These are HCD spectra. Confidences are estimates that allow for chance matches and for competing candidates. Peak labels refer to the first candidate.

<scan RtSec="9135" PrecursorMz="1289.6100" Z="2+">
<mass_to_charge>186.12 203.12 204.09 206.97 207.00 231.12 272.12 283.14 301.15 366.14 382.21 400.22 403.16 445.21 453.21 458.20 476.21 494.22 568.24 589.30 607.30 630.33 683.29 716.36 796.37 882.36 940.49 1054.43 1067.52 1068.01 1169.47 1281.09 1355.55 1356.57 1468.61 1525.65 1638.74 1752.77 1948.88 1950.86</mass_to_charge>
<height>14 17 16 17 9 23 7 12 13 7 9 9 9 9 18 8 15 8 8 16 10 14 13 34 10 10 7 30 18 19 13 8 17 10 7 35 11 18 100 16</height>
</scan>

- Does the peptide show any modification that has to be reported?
  No, nothing to report.

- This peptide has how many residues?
  23 residues.

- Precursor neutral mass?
  It comes to 2577.205 Da, via (m/z − 1.00728) × 2.

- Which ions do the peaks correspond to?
  - y3 +YDR, 453.21
- y4 +D, 568.24
- y7 +GQE, 882.36
- y9 +TA, 1054.43
- y10 +D, 1169.47
- y11 +W, 1355.55
- y12 +L, 1468.61
- y13 +G, 1525.65
- y14 +L, 1638.74
- y15 +N, 1752.77
- y17 +PV, 1948.88
- y19^2+ +GK, 1067.52
- b2 +VM, 231.12
- b4 +VD, 445.21
- b6 +GK, 630.33
- b9 +PVN, 940.49
- a2, 203.12
- p-NH3^2+, 1281.09
- int GK, 186.12
- int VDG, 272.12
- int DGK, 301.15
- int VDGK, 400.22
- int WDT, 403.16

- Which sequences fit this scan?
  VMVDGKPVNLGLWDTAGQEDYDR [almost certain]

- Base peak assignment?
  The m/z 1948.88 peak is y17, meaning the last 17 residues (PVNLGLWDTAGQEDYDR), charge 1+.